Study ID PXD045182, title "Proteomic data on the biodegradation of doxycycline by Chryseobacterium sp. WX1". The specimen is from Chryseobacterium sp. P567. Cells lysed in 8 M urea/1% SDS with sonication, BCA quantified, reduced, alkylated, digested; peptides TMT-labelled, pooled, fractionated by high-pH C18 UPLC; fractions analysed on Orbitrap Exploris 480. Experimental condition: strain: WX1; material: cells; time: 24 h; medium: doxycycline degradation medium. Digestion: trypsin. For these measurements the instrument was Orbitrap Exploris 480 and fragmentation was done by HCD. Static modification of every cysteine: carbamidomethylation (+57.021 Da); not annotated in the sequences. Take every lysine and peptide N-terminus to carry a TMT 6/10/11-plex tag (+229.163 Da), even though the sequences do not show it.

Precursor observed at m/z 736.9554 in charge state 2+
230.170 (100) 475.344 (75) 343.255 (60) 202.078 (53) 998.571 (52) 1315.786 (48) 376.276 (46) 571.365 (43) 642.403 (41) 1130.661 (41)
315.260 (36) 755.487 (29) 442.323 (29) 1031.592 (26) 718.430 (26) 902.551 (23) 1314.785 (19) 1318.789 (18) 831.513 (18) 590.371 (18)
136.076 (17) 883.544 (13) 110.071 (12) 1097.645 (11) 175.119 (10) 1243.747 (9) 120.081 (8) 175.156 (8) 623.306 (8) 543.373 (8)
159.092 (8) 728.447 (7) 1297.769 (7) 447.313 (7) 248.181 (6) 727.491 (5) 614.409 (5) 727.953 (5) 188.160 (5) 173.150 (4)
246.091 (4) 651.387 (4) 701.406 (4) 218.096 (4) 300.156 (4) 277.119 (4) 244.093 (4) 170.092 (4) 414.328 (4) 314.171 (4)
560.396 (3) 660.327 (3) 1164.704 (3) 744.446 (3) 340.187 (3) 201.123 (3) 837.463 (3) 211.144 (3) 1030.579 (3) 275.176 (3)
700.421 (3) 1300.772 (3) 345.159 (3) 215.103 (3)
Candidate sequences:
* IVEALQDVK (confidence 50%)
* IVEAIQDVK (confidence 50%)
Peaks accounted for under the best match: internal DV at 215.103, intact tag at 230.170, internal QD at 244.093, internal VEA at 300.156, internal EAL at 314.171, a1 at 315.260, b1 at 343.255, y1 at 376.276, a2 at 414.328, b2 at 442.323, y2 at 475.344, a3 at 543.373, b3 at 571.365, y3 at 590.371, a4 at 614.409, b4 at 642.403, y4-H2O at 700.421, y4-NH3 at 701.406, y4 at 718.430, a5 at 727.491, precursor-H2O++ at 727.953, precursor-NH3++ at 728.447, b5 at 755.487, y5 at 831.513, b6 at 883.544, y6 at 902.551, b7 at 998.571, y7 at 1031.592, b8 at 1097.645, y8 at 1130.661